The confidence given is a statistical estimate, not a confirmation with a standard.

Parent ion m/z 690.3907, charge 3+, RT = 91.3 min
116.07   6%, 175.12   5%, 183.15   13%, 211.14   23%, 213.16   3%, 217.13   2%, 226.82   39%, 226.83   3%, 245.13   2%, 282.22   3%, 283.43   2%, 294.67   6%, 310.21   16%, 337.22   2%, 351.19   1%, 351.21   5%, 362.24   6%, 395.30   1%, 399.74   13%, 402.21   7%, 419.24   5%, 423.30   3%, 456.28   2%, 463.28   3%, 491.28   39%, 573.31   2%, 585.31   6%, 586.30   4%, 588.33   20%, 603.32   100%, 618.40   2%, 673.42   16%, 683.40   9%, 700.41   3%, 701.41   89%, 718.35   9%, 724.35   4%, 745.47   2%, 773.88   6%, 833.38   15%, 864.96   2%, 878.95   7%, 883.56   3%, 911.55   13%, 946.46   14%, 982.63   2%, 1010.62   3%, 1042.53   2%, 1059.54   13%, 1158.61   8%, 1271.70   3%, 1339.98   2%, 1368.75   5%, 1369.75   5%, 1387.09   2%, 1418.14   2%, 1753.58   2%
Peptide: [+304.2071]-GEPIPLVLLDDPSPFR (99%)
Modifications: a TMTpro tag on the N-terminus
Formula: C90[13C]7H154N20[15N]2O27
Precursor error: -1.3 ppm
Explained intensity: 79%
Bond coverage: 13 of 15
Peak annotations:
  175.12 y(1)
  183.15 int PI-CO
  211.14 int PI
  213.16 int LV
  245.13 y(4)-NH3++
  310.21 int PLV
  362.24 b(1)
  402.21 y(3)-NH3
  419.24 y(3)
  423.30 int IPLV
  463.28 a(2)
  491.28 b(2)
  585.31 y(5)-H2O
  586.30 y(5)-NH3
  588.33 b(3)
  603.32 y(5)
  673.42 a(4)
  683.40 b(4)-H2O
  701.41 b(4)
  718.35 y(6)
  833.38 y(7)
  883.56 a(6)
  911.55 b(6)
  946.46 y(8)
  982.63 a(7)
  1010.62 b(7)
  1059.54 y(9)
  1158.61 y(10)
  1271.70 y(11)
  1368.75 y(12)
  1369.75 y(12) M+1

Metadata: The digesting enzyme was trypsin. Note that the instrument was Orbitrap Fusion Lumos.